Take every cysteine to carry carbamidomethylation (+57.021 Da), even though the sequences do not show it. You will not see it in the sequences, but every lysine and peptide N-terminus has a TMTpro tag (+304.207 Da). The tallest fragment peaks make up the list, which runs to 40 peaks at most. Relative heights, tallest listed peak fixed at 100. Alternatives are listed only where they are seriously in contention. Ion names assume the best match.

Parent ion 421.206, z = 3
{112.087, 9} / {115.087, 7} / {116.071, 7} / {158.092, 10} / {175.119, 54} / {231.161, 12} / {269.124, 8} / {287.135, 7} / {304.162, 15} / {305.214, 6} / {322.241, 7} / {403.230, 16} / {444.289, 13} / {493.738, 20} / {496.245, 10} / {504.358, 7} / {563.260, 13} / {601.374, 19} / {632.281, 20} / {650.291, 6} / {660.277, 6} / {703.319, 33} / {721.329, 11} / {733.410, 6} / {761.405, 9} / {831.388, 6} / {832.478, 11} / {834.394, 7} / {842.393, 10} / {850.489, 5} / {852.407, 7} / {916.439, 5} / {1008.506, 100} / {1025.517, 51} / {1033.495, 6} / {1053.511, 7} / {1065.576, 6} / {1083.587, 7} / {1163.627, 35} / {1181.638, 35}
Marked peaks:
* 175.12 = y1+
* 304.16 = y2+
* 403.23 = y3+
* 563.26 = y4+
* 231.16 = b1++
* 158.09 = y1-NH3+
* 287.14 = y2-NH3+
* 632.28 = y5-H3PO4+
* 703.32 = y6-H3PO4+
* 601.37 = b3-H3PO4+
* 761.41 = b4-H3PO4+
* 504.36 = a2+
* 112.09 = R-NH3 immonium
* 305.21 = tag ion
Proposed peptide: RAS[Phospho]CVER
Confidence: 99%
PTMs: phosphorylation on S3; Elemental formula: C41[13C]7H86N15[15N]2O18PS; Calculated monoisotopic mass: 1260.5971 Da; Bonds covered: 5 of 6

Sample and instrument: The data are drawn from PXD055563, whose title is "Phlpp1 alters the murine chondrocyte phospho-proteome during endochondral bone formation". Species sampled: Mus musculus. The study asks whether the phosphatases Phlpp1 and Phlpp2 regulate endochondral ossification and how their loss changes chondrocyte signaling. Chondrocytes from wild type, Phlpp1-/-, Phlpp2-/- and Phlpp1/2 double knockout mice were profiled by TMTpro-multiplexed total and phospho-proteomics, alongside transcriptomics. For digestion, trypsin was used. The data come from Orbitrap Fusion Lumos.